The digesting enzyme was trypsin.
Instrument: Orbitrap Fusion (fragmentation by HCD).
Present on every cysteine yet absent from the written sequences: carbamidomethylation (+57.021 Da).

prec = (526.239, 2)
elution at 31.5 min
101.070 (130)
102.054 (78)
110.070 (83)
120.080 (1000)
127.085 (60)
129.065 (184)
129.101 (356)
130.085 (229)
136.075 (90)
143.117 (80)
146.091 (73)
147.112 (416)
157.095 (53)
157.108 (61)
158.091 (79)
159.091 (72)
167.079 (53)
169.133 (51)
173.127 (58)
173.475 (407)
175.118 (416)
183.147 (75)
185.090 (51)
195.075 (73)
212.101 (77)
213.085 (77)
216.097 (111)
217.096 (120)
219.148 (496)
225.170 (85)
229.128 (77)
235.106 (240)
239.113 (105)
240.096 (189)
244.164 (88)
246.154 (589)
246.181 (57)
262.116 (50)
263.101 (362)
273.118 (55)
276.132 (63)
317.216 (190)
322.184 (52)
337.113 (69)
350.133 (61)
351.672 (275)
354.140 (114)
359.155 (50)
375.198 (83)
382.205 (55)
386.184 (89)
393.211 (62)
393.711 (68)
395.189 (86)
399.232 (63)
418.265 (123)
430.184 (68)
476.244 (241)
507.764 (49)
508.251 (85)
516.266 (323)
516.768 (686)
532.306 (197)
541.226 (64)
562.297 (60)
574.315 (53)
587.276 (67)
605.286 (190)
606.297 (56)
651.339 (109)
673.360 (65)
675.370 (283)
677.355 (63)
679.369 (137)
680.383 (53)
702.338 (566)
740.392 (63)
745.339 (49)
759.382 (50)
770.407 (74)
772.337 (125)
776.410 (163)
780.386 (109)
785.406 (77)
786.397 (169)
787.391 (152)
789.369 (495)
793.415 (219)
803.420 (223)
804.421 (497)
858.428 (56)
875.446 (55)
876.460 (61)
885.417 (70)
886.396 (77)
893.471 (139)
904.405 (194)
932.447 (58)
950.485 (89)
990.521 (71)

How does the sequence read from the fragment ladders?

Charge 2+ and m/z 526.239 put the neutral mass of the precursor at 1050.463 Da.

Start at 19.018 (water plus a proton) and follow the y series from the C-terminus:
y1 175.118: +156.100 = R
y3 375.198: +200.080 = a gap that may be A + E (this step gives no order)
y4 476.244: +101.046 = T
y5 605.286: +129.042 = E
y6 702.338: +97.052 = P
y7 789.369: +87.031 = S
y8 904.405: +115.036 = D
Delta (MH+ - last y): 147.07 = F

b ladder, starting at 1.007 for a proton, read from the N-terminus:
b2 263.101: +262.094 = a gap that may be D + F, or M + M (this step gives no order)
b3 350.133: +87.032 = S

From these steps alone: FDSPET{200.080}R.

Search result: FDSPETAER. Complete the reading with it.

AE weighs 200.080, for the gap of 200.080.
Its calculated mass is 1050.462 Da, and the precursor gives 1050.463.

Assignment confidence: confident, 98%
Peak assignments:
immonium F 120.08
y6 702.34
y7 789.37
y1 175.12
b2 263.10
y6++ 351.67
y4 476.24
a2 235.11
y8 904.41
y5 605.29
y7-NH3 772.34
y7-H2O++ 386.18
y7++ 395.19
y3 375.20
y1-NH3 158.09
immonium E 102.05
y8-H2O 886.40
y5-H2O 587.28
b3 350.13
y1-H2O 157.11
Likely interfering peptide: QQNFNTGIK/2 at m/z 525.27, with y1 147.11, y3 317.22, y4 418.27, y5 532.31, y7 793.42